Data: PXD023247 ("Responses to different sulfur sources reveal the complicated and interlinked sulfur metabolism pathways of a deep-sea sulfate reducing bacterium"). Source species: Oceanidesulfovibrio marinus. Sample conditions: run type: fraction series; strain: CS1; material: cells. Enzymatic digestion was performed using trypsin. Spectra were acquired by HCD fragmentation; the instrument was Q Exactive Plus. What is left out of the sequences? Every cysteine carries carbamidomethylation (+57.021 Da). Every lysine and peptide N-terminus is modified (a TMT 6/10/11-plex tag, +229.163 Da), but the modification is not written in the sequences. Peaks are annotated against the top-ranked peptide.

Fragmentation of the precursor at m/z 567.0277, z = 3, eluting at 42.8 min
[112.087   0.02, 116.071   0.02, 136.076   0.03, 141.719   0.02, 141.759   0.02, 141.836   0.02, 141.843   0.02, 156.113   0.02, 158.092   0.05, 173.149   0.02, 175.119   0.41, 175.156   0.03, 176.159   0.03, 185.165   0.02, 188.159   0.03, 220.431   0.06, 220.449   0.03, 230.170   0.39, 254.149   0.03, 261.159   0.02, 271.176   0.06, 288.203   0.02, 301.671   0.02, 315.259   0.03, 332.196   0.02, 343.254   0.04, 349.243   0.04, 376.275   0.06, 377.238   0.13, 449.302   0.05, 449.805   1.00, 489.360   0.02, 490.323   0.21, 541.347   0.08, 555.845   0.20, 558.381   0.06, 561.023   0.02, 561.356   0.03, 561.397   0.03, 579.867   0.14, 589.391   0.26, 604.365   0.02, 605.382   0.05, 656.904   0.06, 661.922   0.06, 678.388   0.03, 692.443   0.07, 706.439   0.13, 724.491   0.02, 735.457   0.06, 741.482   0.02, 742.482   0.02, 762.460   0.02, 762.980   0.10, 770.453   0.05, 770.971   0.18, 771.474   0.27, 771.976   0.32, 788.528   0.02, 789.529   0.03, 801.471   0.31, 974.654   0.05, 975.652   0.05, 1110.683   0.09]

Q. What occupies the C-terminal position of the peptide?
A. Arginine [R].

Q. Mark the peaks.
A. Imm-R-NH3 = 112.087; y1-NH3+ = 158.092; y1+ = 175.119; whole tag = 230.170; PGV internal = 254.149; y5++ = 271.176; y2+ = 288.203; a1+ = 349.243; b1+ = 377.238; y6++ = 449.805; b2+ = 490.323; y5+ = 541.347; y8++ = 555.845; prec-H2O+++ = 561.023; prec-NH3+++ = 561.356; a3+ = 561.397; b6++ = 579.867; b3+ = 589.391; y9++ = 605.382; b8++ = 656.904; y10++ = 661.922; b9++ = 706.439; b10++ = 762.980; b5+ = 801.471; y8+ = 1110.683

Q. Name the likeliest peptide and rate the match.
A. FLVPDKPGVLR
Confidence: 99%
Alternative assignments: none found

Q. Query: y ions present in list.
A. y1, y2, y5, y6, y8, y9 and y10.

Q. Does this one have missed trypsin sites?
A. Missed cleavages: none.